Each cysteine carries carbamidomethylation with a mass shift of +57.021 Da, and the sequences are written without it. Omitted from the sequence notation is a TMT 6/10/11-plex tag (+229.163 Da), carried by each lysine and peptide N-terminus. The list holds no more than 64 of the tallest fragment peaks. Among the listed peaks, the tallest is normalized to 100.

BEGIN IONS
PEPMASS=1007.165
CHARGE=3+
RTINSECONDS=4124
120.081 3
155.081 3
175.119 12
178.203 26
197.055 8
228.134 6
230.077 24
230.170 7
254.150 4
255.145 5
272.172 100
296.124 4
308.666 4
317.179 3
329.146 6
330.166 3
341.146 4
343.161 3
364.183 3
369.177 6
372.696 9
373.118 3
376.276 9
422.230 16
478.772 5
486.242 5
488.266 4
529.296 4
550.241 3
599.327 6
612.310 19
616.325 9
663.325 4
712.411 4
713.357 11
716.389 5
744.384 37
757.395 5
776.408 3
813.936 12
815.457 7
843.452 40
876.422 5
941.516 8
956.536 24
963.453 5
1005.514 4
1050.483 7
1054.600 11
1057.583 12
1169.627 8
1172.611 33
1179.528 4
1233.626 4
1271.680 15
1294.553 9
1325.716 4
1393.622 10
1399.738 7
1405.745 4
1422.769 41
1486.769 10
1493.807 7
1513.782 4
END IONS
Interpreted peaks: 175.119 y(1)+; 228.134 internal-QV; 230.170 cleaved tag; 255.145 y(2)-NH3+; 272.172 y(2)+; 330.166 internal-LTD; 341.146 internal-PQD; 343.161 internal-DVQ; 488.266 b(3)+; 612.310 y(5)+; 616.325 b(4)+; 713.357 y(6)+; 716.389 a(5)+; 744.384 b(5)+; 815.457 a(6)+; 843.452 b(6)+; 876.422 y(7)+; 956.536 b(7)+; 963.453 y(8)+; 1050.483 y(9)+; 1057.583 b(8)+; 1172.611 b(9)+; 1179.528 y(10)+; 1271.680 b(10)+; 1294.553 y(11)+; 1393.622 y(12)+; 1399.738 b(11)+; 1513.782 b(12)+
Assignment: SGNQQVLTDVQNLVDESSYTPQDPR (confidence 99%)
Modifications: only the fixed ones; Formula: C124[13C]4H204N35[15N]O48; Intensity explained: 59%; Source protein: Glutamine-dependent NAD(+) synthetase (Nadsyn1, Q711T7); Position in protein: 382-406; Organism: Mus musculus; Stretches of unproven order: S1-N3, P21-D23

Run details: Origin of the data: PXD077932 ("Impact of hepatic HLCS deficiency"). The material is from Mus musculus. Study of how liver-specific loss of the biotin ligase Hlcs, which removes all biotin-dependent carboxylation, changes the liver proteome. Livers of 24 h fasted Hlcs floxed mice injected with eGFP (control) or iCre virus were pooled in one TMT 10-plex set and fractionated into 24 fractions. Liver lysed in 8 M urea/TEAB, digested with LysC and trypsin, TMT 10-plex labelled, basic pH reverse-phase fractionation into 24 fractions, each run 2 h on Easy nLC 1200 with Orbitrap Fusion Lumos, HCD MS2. Sample details: run type: fraction series; material: liver; genotype: Hlcs floxed; time: 24 h fasted; tmt mix: eGFP-injected control and iCre-injected Hlcs liver knockout; fraction: 18. The proteins were cleaved with trypsin. Instrument used: Orbitrap Fusion Lumos. Fragmentation used: HCD.